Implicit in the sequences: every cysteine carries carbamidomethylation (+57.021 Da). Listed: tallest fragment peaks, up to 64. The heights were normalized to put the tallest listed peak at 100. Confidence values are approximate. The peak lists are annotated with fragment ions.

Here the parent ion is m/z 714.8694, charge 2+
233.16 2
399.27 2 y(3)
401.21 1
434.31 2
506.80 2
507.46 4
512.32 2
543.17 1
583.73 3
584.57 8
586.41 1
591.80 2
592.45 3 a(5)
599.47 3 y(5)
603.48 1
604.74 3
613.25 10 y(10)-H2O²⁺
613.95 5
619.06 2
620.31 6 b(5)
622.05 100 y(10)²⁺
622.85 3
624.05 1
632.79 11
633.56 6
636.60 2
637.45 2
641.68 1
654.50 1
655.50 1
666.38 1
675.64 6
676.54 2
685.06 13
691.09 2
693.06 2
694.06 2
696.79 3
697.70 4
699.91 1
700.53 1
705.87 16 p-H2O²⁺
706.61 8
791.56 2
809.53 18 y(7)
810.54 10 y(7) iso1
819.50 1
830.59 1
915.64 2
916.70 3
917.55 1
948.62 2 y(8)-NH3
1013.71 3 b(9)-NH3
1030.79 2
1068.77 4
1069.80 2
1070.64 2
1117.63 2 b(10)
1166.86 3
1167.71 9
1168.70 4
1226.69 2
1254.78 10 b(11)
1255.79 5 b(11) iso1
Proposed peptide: ADNYRPLSISHR
Match confidence: 99%
Elemental formula: C61H97N21O19 | Calculated monoisotopic mass: 1427.7270 Da | Matched intensity: 56% | Bonds covered: 6 of 11 | Observed mass: 1427.724 Da | Order not shown by the fragments: A1-D2, N3-R5, P6-L7, S8-I9

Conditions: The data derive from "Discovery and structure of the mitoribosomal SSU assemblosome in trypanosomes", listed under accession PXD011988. Biological source: Trypanosoma brucei brucei TREU927. The sample: strain: TREU927; material: affinity-purified mitoribosomal small subunit assembly intermediate. Digestion protease: trypsin. The spectra were recorded on LTQ Orbitrap Elite. Fragment m/z values are accurate only to about 0.5.